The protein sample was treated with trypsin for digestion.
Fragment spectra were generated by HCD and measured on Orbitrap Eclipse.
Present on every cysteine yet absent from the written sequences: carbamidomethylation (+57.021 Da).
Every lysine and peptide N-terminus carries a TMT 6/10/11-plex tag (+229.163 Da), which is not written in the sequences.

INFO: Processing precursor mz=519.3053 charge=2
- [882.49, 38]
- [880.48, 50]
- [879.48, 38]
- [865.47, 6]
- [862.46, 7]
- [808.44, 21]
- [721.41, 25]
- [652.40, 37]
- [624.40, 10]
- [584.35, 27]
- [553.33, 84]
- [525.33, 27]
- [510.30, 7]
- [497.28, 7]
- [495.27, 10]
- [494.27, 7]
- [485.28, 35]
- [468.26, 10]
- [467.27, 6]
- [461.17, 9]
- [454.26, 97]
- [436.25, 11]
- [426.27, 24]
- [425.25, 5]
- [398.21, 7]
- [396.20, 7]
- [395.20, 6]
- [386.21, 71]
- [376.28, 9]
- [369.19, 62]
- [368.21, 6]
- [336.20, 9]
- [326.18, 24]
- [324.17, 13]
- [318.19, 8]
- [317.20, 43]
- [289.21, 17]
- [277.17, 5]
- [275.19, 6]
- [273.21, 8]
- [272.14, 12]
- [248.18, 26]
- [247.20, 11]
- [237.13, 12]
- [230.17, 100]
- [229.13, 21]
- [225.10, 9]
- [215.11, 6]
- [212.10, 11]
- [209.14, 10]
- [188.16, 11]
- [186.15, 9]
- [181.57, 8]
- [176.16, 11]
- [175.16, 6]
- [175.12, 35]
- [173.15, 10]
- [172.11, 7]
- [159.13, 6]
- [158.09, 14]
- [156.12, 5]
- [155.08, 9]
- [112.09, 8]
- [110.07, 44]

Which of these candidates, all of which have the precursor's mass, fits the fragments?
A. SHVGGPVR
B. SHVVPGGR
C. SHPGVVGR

B fits best. Matching the b and y ions to the spectrum gives 7 for A, 9 for B and 5 for C.

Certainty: confident, 99%
Ion assignments: 175.12: y1 | 386.21: y4 | 485.28: y5 | 584.35: y6 | 721.41: y7 | 317.20: b1 | 454.26: b2 | 553.33: b3 | 652.40: b4 | 158.09: y1-17 | 215.11: y2-17 | 272.14: y3-17 | 368.21: y4-18 | 369.19: y4-17 | 468.26: y5-17 | 436.25: b2-18 | 289.21: a1 | 426.27: a2 | 525.33: a3 | 624.40: a4 | 510.30: prec-18(2+) | 155.08: int. PG | 209.14: int. HV-28 | 212.10: int. PGG | 237.13: int. HV | 336.20: int. HVV | 110.07: imm. H | 112.09: imm. R-17 | 230.17: intact tag